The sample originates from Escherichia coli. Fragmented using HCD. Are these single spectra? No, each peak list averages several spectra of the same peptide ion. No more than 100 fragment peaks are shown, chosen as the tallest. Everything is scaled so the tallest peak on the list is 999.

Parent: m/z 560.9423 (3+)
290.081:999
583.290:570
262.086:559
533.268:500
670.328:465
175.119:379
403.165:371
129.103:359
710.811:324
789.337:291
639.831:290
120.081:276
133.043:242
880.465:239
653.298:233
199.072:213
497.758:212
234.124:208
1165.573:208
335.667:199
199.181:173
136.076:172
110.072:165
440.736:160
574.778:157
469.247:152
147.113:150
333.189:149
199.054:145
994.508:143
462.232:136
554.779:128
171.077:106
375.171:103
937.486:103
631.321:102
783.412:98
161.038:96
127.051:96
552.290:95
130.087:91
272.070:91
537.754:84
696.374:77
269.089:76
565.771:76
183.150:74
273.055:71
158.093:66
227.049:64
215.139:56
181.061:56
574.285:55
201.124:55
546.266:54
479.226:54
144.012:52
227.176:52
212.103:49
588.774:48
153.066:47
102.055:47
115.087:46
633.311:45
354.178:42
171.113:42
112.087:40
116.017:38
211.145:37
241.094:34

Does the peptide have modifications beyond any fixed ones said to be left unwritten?
Affirmative: carbamidomethylation on C1.

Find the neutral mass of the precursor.
1679.805 Da, which is the difference m/z − 1.00728 multiplied by 3.

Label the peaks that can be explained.
175.119 (y1); 333.189 (y3); 462.232 (y4); 533.268 (y5); 670.328 (y6); 335.667 (y6²⁺); 783.412 (y7); 880.465 (y8); 440.736 (y8²⁺); 937.486 (y9); 469.247 (y9²⁺); 994.508 (y10); 497.758 (y10²⁺); 554.779 (y11²⁺); 1165.573 (y12); 583.290 (y12²⁺); 639.831 (y13²⁺); 696.374 (y14²⁺); 290.081 (b2); 403.165 (b3); 574.778 (b11²⁺); 158.093 (y1-NH3); 653.298 (y6-NH3); 546.266 (y11-NH3²⁺); 574.285 (y12-H2O²⁺); 631.321 (y13-NH3²⁺); 272.070 (b2-H2O); 565.771 (b11-H2O²⁺); 133.043 (a1); 262.086 (a2); 375.171 (a3); 171.113 (IG internal); 183.150 (PL-CO internal); 199.181 (II-CO internal); 211.145 (PL internal); 212.103 (GGP internal); 227.176 (II internal); 102.055 (Imm-E); 110.072 (Imm-H); 112.087 (Imm-R-NH3)

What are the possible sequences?
C[Carbamidomethyl]EIIGNGGPLHAESAR (high, 99%)

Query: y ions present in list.
y1, y3, y4, y5, y6, y7, y8, y9, y10, y11, y12, y13 and y14.

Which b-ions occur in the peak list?
b2, b3 and b11.

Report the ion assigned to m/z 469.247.
The ion observed at m/z 469.247 is y9²⁺. It represents the last 9 residues (GPLHAESAR), charge 2+.